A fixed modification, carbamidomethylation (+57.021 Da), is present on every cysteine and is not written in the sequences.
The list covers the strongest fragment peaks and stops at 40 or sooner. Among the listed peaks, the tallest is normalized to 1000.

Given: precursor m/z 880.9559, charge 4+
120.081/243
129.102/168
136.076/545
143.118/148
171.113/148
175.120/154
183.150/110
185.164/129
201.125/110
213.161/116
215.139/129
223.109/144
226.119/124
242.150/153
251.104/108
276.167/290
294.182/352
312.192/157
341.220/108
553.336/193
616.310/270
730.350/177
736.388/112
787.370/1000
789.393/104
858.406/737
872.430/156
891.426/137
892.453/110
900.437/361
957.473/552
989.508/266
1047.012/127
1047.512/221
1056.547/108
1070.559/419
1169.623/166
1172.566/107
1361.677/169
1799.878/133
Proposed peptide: YSGATAASETLSGHGPLAQPLTLQVLVAGNPQDTR
Certainty: 90%
Alternative assignments: none
Mods: none | Elemental formula: C152H246N44O52 | Theoretical neutral mass: 3519.7958 Da | Intensity explained: 82% | Backbone bonds with an ion: 11 of 34 | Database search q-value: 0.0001 | Taxon: Homo sapiens | Precursor neutral mass: 3519.794 Da
Fragment assignments: 175.120 y1 +R; 276.167 y2 +T; 616.310 y5 +PQD; 730.350 y6 +N; 787.370 y7 +G; 858.406 y8 +A; 957.473 y9 +V; 1070.559 y10 +L; 1169.623 y11 +V; 251.104 b2 +YS; 1799.878 b19; 900.437 b19++; 891.426 b19-H2O++; 1047.012 b22-H2O++; 1047.512 b22-NH3++; 223.109 a2; 143.118 int(VA-CO); 171.113 int(VA); 185.164 int(VL-CO); 201.125 int(LS); 213.161 int(VL); 215.139 int(TL); 226.119 int(QP); 242.150 int(LQ); 294.182 int(PLT-H2O); 312.192 int(PLT); 341.220 int(LQV); 553.336 int(PLTLQ); 136.076 imm Y

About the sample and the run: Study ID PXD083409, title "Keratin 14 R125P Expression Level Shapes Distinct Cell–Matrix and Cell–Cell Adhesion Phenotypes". Taxonomy: Homo sapiens. Digestion was done with trypsin. Tandem mass spectra were obtained on Q Exactive HF.